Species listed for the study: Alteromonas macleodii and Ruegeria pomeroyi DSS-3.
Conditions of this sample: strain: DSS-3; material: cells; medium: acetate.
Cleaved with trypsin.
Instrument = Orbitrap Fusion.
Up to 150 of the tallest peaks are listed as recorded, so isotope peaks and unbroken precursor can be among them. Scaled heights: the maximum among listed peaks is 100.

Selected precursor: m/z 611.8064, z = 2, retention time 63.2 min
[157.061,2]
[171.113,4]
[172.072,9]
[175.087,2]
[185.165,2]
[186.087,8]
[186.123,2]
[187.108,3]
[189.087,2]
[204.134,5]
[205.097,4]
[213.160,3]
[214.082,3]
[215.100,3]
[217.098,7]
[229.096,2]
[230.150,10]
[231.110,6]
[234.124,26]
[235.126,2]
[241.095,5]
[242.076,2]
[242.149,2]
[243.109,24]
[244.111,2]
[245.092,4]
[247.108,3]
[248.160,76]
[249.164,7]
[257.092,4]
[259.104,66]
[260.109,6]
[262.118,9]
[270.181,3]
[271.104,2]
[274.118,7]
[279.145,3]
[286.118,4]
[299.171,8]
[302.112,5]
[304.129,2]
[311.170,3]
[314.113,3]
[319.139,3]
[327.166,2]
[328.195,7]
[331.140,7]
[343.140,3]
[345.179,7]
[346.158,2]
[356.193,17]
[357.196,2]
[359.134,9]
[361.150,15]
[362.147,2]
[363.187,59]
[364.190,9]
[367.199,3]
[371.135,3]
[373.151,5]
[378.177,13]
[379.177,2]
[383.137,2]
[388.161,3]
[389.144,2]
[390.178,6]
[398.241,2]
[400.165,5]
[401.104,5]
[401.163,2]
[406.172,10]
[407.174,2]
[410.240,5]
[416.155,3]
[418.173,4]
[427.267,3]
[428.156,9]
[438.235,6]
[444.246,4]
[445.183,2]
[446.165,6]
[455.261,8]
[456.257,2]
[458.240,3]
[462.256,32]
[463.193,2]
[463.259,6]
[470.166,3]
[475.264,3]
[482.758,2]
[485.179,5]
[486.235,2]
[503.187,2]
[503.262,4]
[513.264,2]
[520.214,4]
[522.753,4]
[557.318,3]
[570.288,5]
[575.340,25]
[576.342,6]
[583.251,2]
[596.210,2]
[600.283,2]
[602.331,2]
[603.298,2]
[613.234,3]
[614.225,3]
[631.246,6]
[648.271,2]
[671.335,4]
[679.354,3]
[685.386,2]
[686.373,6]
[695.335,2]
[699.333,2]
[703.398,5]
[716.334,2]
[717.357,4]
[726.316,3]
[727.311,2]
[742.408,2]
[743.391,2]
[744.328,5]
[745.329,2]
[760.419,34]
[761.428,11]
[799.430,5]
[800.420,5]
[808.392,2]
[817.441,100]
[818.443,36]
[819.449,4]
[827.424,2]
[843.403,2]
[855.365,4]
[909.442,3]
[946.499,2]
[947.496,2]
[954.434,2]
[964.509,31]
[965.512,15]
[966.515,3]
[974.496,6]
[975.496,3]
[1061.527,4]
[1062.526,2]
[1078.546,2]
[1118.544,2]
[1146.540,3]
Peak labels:
y2	248.160
y3	363.187
y4	462.256
y5	575.340
y6	703.398
y7	760.419
y8	817.441
y9	964.509
y9++	482.758
y10	1078.546
b3	259.104
b4	406.172
b5	463.193
b6	520.214
b7	648.271
y2-H2O	230.150
y3-H2O	345.179
y3-NH3	346.158
y4-H2O	444.246
y6-H2O	685.386
y6-NH3	686.373
y7-H2O	742.408
y7-NH3	743.391
y8-H2O	799.430
y8-NH3	800.420
y9-H2O	946.499
y10-NH3	1061.527
y11-NH3	1118.544
b3-H2O	241.095
b3-NH3	242.076
b4-H2O	388.161
b4-NH3	389.144
b5-H2O	445.183
b5-NH3	446.165
b6-NH3	503.187
b7-NH3	631.246
b8-NH3	744.328
b9-NH3	843.403
a3	231.110
a4	378.177
parent-NH3++	603.298
internal-GN	172.072
internal-LV-CO	185.165
internal-GQ	186.087
internal-FG	205.097
internal-LV	213.160
internal-NF-CO	234.124
internal-QL	242.149
internal-GGQ	243.109
internal-NF	262.118
internal-GQL	299.171
internal-GNF	319.139
internal-GGQL	356.193
internal-FGGQ	390.178
internal-GQLV	398.241
internal-NF-CO iso1	235.126
internal-GGQ iso1	244.111
y2 iso1	249.164
b3 iso1	260.109
internal-GGQL iso1	357.196
y3 iso1	364.190
a4 iso1	379.177
b4 iso1	407.174
y4 iso1	463.259
y5 iso1	576.342
b8-NH3 iso1	745.329
y7 iso1	761.428
y8 iso1	818.443
y8 iso2	819.449
y9-H2O iso1	947.496
y9 iso1	965.512
y9 iso2	966.515
y10-NH3 iso1	1062.526
Peptide candidates:
- SGNFGGQLVDTK - almost certain, 99%
Modifications: none
Molecular formula: C52H83N15O19
Monoisotopic mass: 1221.5990 Da
Precursor mass error: -0.6 ppm
Share of listed intensity explained: 74%
Species: Ruegeria pomeroyi
Probably co-isolated: VAVVC(+57.02)GYGDVGK [z=2] - b2 171.113, y2 204.134, b3 270.181, y7 695.335, y8 855.365, y9 954.434